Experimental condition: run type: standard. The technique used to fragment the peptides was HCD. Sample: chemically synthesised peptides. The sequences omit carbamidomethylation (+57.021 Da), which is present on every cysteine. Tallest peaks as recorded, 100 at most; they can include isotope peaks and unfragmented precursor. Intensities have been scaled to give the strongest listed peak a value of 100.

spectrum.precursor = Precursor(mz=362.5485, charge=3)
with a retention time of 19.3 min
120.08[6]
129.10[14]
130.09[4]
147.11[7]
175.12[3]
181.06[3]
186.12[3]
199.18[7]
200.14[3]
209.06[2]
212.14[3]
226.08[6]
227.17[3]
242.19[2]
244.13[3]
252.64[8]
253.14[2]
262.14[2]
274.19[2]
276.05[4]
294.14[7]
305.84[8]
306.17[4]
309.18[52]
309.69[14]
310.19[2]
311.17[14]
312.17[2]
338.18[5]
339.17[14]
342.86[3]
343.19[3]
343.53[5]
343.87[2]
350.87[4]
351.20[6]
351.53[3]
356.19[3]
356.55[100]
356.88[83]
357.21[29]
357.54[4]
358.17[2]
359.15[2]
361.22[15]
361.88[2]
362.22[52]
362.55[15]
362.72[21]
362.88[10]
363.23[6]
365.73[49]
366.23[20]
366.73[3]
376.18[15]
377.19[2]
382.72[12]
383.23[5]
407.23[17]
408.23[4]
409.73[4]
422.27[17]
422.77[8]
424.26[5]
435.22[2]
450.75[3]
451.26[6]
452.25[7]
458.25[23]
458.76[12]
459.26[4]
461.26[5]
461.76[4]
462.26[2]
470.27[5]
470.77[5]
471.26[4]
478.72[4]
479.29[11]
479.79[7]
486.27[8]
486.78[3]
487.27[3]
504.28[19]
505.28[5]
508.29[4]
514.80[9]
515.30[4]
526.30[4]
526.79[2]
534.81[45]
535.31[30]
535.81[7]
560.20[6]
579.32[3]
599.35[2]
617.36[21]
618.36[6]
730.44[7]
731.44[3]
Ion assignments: 147.11 = y1+ +K, 262.14 = y2+ +D, 376.18 = y3+ +N, 504.28 = y4+ +K, 252.64 = y4++, 617.36 = y5+ +L, 309.18 = y5++, 730.44 = y6+ +I, 365.73 = y6++, 422.27 = y7++ +I, 479.29 = y8++ +N, 356.19 = b3+ +QNI, 470.27 = b8++, 129.10 = y1-H2O+, 130.09 = y1-NH3+, 244.13 = y2-H2O+, 358.17 = y3-H2O+, 359.15 = y3-NH3+, 486.27 = y4-H2O+, 599.35 = y5-H2O+, 226.08 = b2-NH3+, 338.18 = b3-H2O+, 339.17 = b3-NH3+, 451.26 = b4-H2O+, 452.25 = b4-NH3+, 461.26 = b8-H2O++, 356.55 = prec-H2O+++, 362.55 = prec+++, 199.18 = int(II-CO), 227.17 = int(II), 242.19 = int(LK), 253.14 = y4++ isotope, 309.69 = y5++ isotope, 310.19 = y5++ 2nd isotope, 356.88 = prec-H2O+++ isotope, 357.21 = prec-H2O+++ 2nd isotope, 357.54 = prec-H2O+++ 3rd isotope, 362.88 = prec+++ isotope, 366.23 = y6++ isotope, 366.73 = y6++ 2nd isotope, 377.19 = y3+ isotope, 422.77 = y7++ isotope, 461.76 = b8-H2O++ isotope, 462.26 = b8-H2O++ 2nd isotope, 470.77 = b8++ isotope, 479.79 = y8++ isotope, 487.27 = y4-H2O+ isotope, 505.28 = y4+ isotope, 618.36 = y5+ isotope, 731.44 = y6+ isotope
Sequence: QNIILKNDK (99%)
Formula: C47H84N14O15
Monoisotopic mass: 1084.6241 Da
Mass error: -0.4 ppm
Neutral mass: 1084.624 Da